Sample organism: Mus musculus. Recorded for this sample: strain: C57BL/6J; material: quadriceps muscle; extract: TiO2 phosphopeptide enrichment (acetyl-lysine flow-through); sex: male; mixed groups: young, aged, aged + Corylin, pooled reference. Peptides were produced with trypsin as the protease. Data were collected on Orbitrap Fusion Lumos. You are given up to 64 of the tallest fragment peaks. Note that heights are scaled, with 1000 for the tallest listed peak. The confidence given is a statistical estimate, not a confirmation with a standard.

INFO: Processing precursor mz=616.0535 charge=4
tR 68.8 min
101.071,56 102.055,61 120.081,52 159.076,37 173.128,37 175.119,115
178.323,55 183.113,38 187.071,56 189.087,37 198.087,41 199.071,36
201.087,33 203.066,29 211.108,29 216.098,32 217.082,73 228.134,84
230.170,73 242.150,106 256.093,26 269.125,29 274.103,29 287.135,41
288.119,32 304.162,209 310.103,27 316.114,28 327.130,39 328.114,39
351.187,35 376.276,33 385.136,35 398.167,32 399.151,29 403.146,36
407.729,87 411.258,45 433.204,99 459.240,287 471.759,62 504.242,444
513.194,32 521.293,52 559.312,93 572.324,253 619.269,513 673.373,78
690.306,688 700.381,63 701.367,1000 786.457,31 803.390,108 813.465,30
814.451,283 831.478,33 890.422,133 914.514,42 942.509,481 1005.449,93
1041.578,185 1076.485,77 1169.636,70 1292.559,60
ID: [TMT6plex]-NDLQ[Deamidated]LQVQSEADSLADAEER
Chance of being right: 99%
Modified residues: a TMT 6/10/11-plex tag on the N-terminus and deamidation on Q4 | Error: +1.2 ppm | Observed mass: 2460.185 Da
Labelled peaks: 101.071 is imm(Q), 102.055 is imm(E), 159.076 is AD-CO internal, 175.119 is y1, 187.071 is AD internal, 189.087 is SE-CO internal, 198.087 is QS-H2O internal, 199.071 is SE-H2O internal, 201.087 is EA internal, 203.066 is DS internal, 216.098 is QS internal, 217.082 is SE internal, 228.134 is QV internal, 230.170 is intact tag, 242.150 is LQ internal, 256.093 is ADS-H2O internal, 274.103 is ADS internal, 287.135 is y2-NH3, 288.119 is SEA internal, 304.162 is y2, 316.114 is EAD internal, 403.146 is SEAD internal, 433.204 is y3, 459.240 is b2, 504.242 is y4, 572.324 is b3, 619.269 is y5, 673.373 is a4, 690.306 is y6, 701.367 is b4, 786.457 is a5, 803.390 is y7, 814.451 is b5, 890.422 is y8, 914.514 is a6, 942.509 is b6, 1005.449 is y9, 1041.578 is b7, 1076.485 is y10, 1169.636 is b8, 1292.559 is y12